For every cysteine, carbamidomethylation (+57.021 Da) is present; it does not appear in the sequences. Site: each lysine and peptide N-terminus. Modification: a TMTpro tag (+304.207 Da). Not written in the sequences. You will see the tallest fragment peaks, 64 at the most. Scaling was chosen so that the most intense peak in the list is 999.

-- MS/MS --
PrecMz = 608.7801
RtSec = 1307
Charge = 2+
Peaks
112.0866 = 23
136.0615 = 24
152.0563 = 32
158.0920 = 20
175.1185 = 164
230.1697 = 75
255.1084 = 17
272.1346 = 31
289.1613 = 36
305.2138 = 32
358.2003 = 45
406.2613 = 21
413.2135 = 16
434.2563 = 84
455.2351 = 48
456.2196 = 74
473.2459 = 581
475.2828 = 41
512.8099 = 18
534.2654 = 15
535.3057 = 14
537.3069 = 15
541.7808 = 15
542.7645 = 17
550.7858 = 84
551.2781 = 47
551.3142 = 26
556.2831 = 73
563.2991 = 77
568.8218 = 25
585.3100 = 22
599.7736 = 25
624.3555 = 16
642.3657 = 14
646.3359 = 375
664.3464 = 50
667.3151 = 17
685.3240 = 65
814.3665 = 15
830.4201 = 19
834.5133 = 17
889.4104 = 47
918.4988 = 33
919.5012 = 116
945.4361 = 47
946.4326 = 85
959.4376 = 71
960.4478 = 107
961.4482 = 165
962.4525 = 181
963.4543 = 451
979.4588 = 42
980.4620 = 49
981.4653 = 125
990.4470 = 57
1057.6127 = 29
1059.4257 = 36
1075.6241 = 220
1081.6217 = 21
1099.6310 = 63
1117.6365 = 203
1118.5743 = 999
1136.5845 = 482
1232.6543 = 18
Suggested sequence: EET[+79.9663]PSNR - 0.99
Modifications: phosphorylation on T3 | Molecular formula: C40[13C]7H79N12[15N]2O21P | Mass error: -0.1 ppm | Matched intensity: 29% | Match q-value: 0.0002 | Protein match: Golgi-specific brefeldin A-resistance guanine nucleotide exchange factor 1 (Gbf1, Q6DFZ1) | Position in protein: 1065-1071 | Neutral mass: 1215.546 Da | Residues whose order the peaks leave open: P4-S5
Assignments: 473.2459: y_4, 646.3359: b_3-H3PO4, 175.1185: y_1, 434.2563: b_1, 563.2991: b_2, 456.2196: y_4-NH3, 556.2831: y_5-H3PO4, 685.3240: y_6-H3PO4, 455.2351: y_4-H2O, 289.1613: y_2, 305.2138: intact tag, 272.1346: y_2-NH3, 599.7736: prec-H2O(2+), 112.0866: imm. R-NH3, 406.2613: a_1, 158.0920: y_1-NH3, 830.4201: b_5-H3PO4, 535.3057: a_2

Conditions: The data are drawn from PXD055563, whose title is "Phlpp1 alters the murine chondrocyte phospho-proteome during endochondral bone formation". The sample under study is from Mus musculus. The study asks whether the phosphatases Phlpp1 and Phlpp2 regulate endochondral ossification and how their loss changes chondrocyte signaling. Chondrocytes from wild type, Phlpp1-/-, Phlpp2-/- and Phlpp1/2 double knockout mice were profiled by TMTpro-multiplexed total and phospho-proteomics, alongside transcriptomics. Recorded for this sample: material: chondrocytes; extract: phosphopeptide enriched (Fe-NTA); fraction: 08. Protease: trypsin. The instrument in this experiment was Orbitrap Fusion Lumos.